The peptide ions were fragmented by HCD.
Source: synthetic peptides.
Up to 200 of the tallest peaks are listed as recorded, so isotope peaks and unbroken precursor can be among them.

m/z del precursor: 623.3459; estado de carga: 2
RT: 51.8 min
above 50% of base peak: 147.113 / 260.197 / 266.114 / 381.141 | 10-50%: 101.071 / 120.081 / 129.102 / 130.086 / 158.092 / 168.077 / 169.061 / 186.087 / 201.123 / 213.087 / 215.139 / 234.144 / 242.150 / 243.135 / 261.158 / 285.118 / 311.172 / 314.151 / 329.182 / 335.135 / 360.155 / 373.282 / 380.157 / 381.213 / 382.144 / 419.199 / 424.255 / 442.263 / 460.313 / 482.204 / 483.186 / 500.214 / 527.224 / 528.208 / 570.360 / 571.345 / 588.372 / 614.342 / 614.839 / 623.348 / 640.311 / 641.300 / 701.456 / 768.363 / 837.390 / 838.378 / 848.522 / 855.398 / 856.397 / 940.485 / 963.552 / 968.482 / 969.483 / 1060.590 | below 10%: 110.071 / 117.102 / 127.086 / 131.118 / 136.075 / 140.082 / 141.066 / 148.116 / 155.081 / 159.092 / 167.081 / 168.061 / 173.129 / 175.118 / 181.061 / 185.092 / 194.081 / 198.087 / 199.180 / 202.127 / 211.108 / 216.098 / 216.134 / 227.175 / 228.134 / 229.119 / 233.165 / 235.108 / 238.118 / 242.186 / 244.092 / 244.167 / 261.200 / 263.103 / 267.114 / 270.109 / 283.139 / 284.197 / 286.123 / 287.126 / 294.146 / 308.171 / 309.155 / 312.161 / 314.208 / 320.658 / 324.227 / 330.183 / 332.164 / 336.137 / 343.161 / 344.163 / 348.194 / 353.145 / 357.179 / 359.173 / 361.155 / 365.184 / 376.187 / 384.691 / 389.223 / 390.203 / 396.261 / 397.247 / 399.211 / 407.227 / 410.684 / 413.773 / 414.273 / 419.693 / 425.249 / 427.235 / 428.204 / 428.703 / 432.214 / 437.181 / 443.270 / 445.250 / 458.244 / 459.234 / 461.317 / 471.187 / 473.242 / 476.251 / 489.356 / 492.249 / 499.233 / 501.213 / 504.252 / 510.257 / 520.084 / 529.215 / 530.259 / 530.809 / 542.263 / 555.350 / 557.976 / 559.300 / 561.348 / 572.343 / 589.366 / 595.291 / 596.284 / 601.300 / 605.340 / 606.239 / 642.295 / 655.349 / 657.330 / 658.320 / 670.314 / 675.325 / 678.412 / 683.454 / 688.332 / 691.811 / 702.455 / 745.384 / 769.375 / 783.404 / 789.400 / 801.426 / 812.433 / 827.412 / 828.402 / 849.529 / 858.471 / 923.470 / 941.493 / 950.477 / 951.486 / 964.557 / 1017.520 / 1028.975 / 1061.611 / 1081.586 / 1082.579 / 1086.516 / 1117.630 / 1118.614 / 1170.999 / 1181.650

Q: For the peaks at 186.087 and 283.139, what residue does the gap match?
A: The match is proline (P): gap 97.052, residue mass 97.053.

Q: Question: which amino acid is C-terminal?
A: K (lysine).

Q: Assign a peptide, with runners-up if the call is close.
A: QGPDFLQSLIK
Confidence: 99%

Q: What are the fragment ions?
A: 101.071 is a1; 120.081 is immonium F; 127.086 is internal GP-CO; 129.102 is y1-H2O; 130.086 is y1-NH3; 147.113 is y1; 148.116 is y1 13C; 155.081 is internal GP; 158.092 is a2; 168.077 is b2-H2O; 169.061 is b2-NH3; 173.129 is internal SL-CO; 185.092 is internal PD-CO; 186.087 is b2; 198.087 is internal QS-H2O; 199.180 is internal LI-CO; 201.123 is internal SL; 202.127 is internal SL 13C; 213.087 is internal PD; 216.098 is internal QS; 227.175 is internal LI; 233.165 is internal FL-CO; 235.108 is internal DF-CO; 242.150 is internal LQ; 242.186 is y2-H2O; 260.197 is y2; 261.158 is internal FL; 261.200 is y2 13C; 263.103 is internal DF; 266.114 is b3-NH3; 267.114 is b3-NH3 13C; 270.109 is internal GPD; 283.139 is b3; 311.172 is internal LQS-H2O; 314.208 is internal SLI; 329.182 is internal LQS; 330.183 is internal LQS 13C; 360.155 is internal PDF; 361.155 is internal PDF 13C; 373.282 is y3; 376.187 is internal DFL; 380.157 is b4-H2O; 381.141 is b4-NH3; 382.144 is b4-NH3 13C; 460.313 is y4; 461.317 is y4 13C; 473.242 is internal PDFL; 476.251 is internal FLQS; 527.224 is b5-H2O; 528.208 is b5-NH3; 529.215 is b5-NH3 13C; 530.809 is y9^2+; 570.360 is y5-H2O; 571.345 is y5-NH3; 572.343 is y5-NH3 13C; 588.372 is y5; 601.300 is internal PDFLQ; 614.342 is prec-H2O^2+; 614.839 is prec-H2O^2+ 13C; 623.348 is prec^2+; 640.311 is b6-H2O; 641.300 is b6-NH3; 658.320 is b6; 688.332 is internal PDFLQS; 701.456 is y6; 702.455 is y6 13C; 768.363 is b7-H2O; 848.522 is y7; 849.529 is y7 13C; 855.398 is b8-H2O; 856.397 is b8-H2O 13C; 963.552 is y8; 964.557 is y8 13C; 968.482 is b9-H2O; 969.483 is b9-H2O 13C; 1117.630 is y10

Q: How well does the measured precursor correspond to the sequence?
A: +0.6 ppm, based on a calculated m/z of 623.3455.

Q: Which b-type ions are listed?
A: b2, b3 and b6.

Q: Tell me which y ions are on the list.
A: y1, y2, y3, y4, y5, y6, y7, y8, y9 and y10.

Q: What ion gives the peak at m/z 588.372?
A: The annotation at m/z 588.372 is y5, which stands for the last 5 residues (QSLIK), charge 1+.